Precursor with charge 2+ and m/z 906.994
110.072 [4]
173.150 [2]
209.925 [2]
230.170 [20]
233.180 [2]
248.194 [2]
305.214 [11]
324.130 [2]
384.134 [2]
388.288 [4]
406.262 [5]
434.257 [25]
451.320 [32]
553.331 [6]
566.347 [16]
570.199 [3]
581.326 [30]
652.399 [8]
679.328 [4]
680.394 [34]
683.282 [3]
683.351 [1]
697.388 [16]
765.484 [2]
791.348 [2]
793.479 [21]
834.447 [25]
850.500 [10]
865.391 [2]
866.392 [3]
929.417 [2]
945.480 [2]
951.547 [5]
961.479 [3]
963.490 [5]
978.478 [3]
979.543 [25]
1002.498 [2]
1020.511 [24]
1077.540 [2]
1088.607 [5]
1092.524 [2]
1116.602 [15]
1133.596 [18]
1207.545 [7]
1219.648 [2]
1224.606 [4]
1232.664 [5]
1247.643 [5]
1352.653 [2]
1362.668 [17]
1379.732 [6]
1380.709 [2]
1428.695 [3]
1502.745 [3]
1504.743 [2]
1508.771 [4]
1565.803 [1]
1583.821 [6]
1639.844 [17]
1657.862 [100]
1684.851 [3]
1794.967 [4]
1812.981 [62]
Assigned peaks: 110.072 [imm H]; 305.214 [whole tag]; 324.130 [int GEH]; 384.134 [int HMD]; 406.262 [a1]; 434.257 [b1]; 451.320 [y1]; 553.331 [a2]; 566.347 [y2]; 581.326 [b2]; 652.399 [a3]; 680.394 [b3]; 697.388 [y3]; 765.484 [a4]; 793.479 [b4]; 834.447 [y4]; 850.500 [b5]; 945.480 [y5-H2O]; 951.547 [a6]; 963.490 [y5]; 979.543 [b6]; 1002.498 [y6-H2O]; 1020.511 [y6]; 1088.607 [a7]; 1116.602 [b7]; 1133.596 [y7]; 1219.648 [a8]; 1232.664 [y8]; 1247.643 [b8]; 1362.668 [b9]; 1379.732 [y9]; 1812.981 [prec]
Best candidate: (tmtpro)-EFVLGEHMDK(tmtpro)
Conf.: 0.99
Modified residues: a TMTpro tag on the N-terminus and a TMTpro tag on K10
Monoisotopic mass: 1811.9737 Da
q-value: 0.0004
Protein match: 3-hydroxyisobutyryl-CoA hydrolase (HIBCH, A0A9F2N7M6)
Taxon: Python bivittatus
Stretches of unproven order: none

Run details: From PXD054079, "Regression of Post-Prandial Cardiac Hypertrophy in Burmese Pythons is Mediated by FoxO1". The biological material was derived from Python bivittatus. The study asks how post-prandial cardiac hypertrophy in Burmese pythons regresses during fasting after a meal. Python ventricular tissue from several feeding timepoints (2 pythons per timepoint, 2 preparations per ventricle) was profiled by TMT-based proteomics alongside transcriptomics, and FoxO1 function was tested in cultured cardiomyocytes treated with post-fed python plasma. Experimental condition: material: heart ventricle tissue; mixed: pooled feeding timepoints (TMT multiplex). Protease: trypsin. The instrument in this experiment was Q Exactive HF-X. Fragments with a clear isotope pattern were recalculated as singly charged ions.